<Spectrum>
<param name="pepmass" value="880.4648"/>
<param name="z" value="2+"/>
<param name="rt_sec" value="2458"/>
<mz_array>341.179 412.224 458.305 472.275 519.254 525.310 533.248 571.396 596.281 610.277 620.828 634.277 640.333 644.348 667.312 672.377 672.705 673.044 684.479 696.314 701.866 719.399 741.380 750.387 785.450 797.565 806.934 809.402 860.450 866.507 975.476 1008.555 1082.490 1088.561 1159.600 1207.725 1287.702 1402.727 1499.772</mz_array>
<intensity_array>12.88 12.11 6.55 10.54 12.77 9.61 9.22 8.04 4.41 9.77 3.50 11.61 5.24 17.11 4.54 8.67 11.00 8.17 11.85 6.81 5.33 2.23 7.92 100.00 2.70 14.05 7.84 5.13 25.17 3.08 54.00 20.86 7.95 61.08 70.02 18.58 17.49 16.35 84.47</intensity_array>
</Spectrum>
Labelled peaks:
int PDKA 412.224
y5 519.254
y6 634.277
int PDKAID 640.333
y12++ 644.348
b6 672.377
y13++ 701.866
b14-NH3++ 741.380
y14++ 750.387
b7 785.450
y15++ 806.934
y8 860.450
y9 975.476
y10 1088.561
y11 1159.600
y12 1287.702
y13 1402.727
y14 1499.772
Matches:
1. FLPDKAIDLIDEAGSR	0.99
Mods: none
Chemical formula: C78H126N20O26
Theoretical neutral mass: 1758.9152 Da
Intensity explained: 73%
Backbone bonds with an ion: 10 of 15
Precursor neutral mass: 1758.915 Da
Order taken from the database: E12-R16

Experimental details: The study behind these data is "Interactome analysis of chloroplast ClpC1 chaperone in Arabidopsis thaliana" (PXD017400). Species sampled: Arabidopsis thaliana. Conditions of this sample: material: rosette leaf, StrepTactin affinity eluate. Enzyme: trypsin. Instrument of acquisition: Q Exactive.